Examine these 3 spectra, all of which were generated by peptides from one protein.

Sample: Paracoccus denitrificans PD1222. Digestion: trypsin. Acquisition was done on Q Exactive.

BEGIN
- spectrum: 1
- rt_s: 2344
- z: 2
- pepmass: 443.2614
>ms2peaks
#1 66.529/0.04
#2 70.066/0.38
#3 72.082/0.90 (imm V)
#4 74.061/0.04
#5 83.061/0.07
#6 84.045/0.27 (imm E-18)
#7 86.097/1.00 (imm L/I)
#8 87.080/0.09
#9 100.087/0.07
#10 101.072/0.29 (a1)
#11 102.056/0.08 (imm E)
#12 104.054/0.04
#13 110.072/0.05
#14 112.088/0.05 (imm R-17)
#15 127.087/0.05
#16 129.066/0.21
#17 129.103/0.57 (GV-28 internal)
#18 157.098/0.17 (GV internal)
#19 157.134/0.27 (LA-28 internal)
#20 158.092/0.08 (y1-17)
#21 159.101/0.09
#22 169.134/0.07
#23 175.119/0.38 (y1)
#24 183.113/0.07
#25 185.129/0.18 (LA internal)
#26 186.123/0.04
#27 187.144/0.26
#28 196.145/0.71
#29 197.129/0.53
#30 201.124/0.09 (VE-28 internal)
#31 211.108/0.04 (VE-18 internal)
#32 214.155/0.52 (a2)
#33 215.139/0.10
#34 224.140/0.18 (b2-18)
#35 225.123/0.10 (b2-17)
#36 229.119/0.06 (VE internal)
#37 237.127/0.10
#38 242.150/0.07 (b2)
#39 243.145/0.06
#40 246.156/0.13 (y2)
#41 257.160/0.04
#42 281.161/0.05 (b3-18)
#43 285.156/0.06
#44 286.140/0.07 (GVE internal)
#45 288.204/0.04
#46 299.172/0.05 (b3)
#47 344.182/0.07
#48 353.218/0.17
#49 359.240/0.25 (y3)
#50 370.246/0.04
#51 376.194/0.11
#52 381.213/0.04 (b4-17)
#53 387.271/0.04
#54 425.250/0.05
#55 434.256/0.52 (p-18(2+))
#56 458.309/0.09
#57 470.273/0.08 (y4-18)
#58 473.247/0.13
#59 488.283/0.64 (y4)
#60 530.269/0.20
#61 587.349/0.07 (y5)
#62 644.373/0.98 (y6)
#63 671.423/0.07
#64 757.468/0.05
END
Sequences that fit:
1. QIGVELAR: 99%

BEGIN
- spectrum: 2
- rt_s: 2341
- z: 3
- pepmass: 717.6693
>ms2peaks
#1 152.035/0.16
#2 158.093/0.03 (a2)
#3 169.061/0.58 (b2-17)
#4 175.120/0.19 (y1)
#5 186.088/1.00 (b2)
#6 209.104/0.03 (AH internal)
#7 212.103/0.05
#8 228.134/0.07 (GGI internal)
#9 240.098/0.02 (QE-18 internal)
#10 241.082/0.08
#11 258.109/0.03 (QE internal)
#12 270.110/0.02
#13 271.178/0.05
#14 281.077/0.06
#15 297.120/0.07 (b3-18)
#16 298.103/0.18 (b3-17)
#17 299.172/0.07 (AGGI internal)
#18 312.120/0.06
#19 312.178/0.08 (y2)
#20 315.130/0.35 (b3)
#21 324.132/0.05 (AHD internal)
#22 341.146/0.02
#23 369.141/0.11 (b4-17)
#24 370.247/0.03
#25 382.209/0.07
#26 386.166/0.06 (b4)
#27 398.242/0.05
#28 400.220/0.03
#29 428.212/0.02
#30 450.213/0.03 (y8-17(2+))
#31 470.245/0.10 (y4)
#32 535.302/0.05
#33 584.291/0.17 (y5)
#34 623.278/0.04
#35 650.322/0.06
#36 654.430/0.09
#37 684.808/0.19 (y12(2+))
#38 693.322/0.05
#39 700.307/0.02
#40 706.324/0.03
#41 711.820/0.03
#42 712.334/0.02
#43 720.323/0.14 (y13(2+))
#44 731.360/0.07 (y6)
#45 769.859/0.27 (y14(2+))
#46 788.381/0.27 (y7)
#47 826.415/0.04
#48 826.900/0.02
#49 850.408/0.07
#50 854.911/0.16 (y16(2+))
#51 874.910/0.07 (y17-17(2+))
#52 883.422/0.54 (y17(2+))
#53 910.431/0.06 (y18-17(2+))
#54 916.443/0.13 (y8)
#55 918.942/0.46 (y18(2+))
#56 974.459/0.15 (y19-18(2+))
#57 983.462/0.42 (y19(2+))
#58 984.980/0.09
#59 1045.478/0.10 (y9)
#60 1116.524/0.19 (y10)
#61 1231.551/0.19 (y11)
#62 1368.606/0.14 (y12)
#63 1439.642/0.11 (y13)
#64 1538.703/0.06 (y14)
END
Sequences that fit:
1. GQEAGGIVAHDAEQGFNSAHR: 99%

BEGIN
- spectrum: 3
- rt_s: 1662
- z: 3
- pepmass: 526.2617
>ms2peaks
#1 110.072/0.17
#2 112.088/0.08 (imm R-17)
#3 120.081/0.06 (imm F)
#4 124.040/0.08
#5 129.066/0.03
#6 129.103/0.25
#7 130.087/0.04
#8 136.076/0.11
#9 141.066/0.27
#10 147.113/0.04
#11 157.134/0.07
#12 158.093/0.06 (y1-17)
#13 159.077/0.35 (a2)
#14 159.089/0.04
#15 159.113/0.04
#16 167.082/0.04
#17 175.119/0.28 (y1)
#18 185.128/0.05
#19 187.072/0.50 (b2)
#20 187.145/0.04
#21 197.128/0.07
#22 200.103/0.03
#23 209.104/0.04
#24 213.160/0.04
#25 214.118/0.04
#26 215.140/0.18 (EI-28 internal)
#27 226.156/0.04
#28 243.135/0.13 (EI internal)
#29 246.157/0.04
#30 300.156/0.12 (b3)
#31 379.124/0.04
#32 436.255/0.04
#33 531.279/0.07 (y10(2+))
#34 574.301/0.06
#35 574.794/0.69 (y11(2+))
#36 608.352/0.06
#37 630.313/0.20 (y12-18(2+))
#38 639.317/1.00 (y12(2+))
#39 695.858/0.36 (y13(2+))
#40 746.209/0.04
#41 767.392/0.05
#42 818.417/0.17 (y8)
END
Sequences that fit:
1. GEIESSRPFGPSTGR: 99%

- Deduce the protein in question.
  Amidophosphoribosyltransferase (purF, A1B911).

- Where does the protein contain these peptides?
  GQEAGGIVAHDAEQGFNSAHR (45-65), GEIESSRPFGPSTGR (243-257), QIGVELAR (284-291).

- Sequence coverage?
  Of the 499 residues in the protein, the peptides cover 44, or 9%.